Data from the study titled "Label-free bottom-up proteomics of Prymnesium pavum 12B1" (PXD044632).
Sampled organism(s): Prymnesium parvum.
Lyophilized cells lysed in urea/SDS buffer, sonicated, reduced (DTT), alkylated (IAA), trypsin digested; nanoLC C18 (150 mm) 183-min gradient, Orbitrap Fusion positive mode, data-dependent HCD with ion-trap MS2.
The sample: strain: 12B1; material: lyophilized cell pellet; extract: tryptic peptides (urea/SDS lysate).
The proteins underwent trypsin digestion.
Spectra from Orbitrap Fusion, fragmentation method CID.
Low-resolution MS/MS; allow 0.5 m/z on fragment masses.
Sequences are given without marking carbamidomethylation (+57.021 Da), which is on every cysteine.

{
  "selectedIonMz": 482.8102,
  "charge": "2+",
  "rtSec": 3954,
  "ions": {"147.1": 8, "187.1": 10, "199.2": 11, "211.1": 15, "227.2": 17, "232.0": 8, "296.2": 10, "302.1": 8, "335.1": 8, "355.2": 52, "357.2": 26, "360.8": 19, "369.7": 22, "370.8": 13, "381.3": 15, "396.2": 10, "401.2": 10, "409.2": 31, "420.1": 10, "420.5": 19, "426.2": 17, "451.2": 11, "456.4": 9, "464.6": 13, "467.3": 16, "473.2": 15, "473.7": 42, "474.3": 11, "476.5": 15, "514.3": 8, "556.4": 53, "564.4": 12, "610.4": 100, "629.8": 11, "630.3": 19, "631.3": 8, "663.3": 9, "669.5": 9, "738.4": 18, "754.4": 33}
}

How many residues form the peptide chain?
The peptide is 9 residues long.

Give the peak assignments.
147.1 -> y1+, 357.2 -> y3+, 556.4 -> y5+, 669.5 -> y6+, 296.2 -> b3+, 409.2 -> b4+, 473.7 -> precursor-H2O++

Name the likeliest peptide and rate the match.
[Gln->pyro-Glu]-QIALAKPLK
ID confidence: probable

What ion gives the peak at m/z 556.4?
m/z 556.4 represents y5+, namely the last 5 residues (AKPLK), charge 1+.

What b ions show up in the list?
b3 and b4.

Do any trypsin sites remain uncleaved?
Count: 0.